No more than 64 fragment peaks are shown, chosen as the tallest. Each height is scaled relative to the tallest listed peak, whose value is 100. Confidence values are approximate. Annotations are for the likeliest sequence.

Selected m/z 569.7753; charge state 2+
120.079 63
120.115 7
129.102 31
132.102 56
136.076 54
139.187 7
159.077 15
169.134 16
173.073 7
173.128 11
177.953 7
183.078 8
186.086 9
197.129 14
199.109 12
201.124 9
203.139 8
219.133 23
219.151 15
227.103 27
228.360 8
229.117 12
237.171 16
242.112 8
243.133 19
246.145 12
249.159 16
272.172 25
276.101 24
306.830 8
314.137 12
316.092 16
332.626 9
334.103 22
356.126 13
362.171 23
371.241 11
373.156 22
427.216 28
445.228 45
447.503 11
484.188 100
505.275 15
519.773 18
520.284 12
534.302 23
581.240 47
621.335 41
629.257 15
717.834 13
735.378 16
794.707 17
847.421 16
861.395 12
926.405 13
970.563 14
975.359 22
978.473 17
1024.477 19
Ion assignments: 132.102 [y1]; 219.133 [y2]; 445.228 [y4]; 356.126 [b3]; 484.188 [b4]; 581.240 [b5]; 201.124 [y2-H2O]; 427.216 [y4-H2O]; 373.156 [internal PM[Oxidation]Q]
Top candidate: [Gln->pyro-Glu]-QPM[Oxidation]QPLPESL
Conf.: confident
Modified residues: cyclisation to pyroglutamate on the N-terminus and oxidation on M3; Precursor error: -1.4 ppm; Protein match: Zinc finger protein PLAGL1 (PLAGL1, Q9UM63); Residues: 273-282; Protein's organism: Homo sapiens; Observed mass: 1137.536 Da; Stretches of unproven order: Q1-M3, P7-E8

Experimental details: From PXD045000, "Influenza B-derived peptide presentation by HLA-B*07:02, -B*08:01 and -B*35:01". The biological material was derived from Homo sapiens. Enzyme field: none; sample not digested. Acquisition instrument: Q Exactive.